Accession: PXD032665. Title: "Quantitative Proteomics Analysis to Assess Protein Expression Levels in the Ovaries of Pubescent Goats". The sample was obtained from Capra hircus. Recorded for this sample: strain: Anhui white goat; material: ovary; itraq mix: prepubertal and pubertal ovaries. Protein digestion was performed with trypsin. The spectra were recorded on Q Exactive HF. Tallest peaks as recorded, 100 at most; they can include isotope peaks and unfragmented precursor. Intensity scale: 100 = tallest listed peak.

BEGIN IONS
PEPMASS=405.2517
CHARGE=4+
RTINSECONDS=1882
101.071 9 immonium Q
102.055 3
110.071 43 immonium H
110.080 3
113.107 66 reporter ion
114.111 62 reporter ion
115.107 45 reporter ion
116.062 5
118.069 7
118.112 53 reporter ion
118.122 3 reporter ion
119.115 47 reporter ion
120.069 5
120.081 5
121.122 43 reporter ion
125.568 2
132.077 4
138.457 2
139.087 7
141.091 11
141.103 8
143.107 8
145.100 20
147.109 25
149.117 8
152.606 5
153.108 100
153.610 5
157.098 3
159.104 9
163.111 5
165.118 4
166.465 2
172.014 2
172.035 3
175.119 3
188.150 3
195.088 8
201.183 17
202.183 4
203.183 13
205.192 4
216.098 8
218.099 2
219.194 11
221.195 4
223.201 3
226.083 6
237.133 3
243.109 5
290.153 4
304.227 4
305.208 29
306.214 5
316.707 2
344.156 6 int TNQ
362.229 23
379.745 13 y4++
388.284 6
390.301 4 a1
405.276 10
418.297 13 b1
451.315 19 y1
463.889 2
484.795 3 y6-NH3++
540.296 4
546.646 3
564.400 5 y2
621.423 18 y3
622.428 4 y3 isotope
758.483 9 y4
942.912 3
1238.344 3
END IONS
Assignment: [+304.2054]-ITNQVHGLK[+304.2054]
P(correct): 99%
Other possibilities: none
PTMs: an iTRAQ 8-plex tag on the N-terminus and an iTRAQ 8-plex tag on K9 | Molecular formula: C58[13C]14H124N20[15N]2O19 | Calculated monoisotopic mass: 1616.9823 Da | Cleavages seen: 5 of 8 | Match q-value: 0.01 | Observed mass: 1616.978 Da | Stretches of unproven order: T2-V5